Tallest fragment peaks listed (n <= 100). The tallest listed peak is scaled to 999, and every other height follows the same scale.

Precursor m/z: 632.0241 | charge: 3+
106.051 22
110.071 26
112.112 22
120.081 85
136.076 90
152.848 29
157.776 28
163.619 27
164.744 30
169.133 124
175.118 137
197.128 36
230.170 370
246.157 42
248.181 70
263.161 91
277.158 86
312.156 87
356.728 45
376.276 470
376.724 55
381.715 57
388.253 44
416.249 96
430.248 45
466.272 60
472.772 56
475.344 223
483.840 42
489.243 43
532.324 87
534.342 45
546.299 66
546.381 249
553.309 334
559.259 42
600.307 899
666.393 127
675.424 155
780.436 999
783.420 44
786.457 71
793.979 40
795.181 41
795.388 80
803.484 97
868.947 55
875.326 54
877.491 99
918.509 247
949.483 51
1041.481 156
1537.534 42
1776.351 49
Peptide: [TMT6plex]-WHLNPVDQEAVK[TMT6plex]
Conf.: 99%
Calculated monoisotopic mass: 1893.0514 Da
Precursor mass error: -0.5 ppm
Matched intensity: 60%
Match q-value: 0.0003
Protein's organism: Canis lupus
Identified fragments: y1 at 376.276, y2 at 475.344, y3 at 546.381, y4 at 675.424, y5 at 803.484, y6 at 918.509, b1 at 416.249, b2 at 553.309, b2(2+) at 277.158, b3 at 666.393, b4 at 780.436, b5 at 877.491, b7(2+) at 546.299, y5-17 at 786.457, b4-18(2+) at 381.715, a1 at 388.253, int PV-28 at 169.133, int PV at 197.128, int PVD at 312.156, imm(H) at 110.071, cleaved tag at 230.170

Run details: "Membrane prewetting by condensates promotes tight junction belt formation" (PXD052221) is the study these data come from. Source organism: Canis lupus familiaris. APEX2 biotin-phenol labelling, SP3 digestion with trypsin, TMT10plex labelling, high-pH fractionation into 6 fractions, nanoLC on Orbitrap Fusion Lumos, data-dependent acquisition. Sample conditions: strain: MDCK-II. The protease used was trypsin. Data acquired on Orbitrap Fusion Lumos.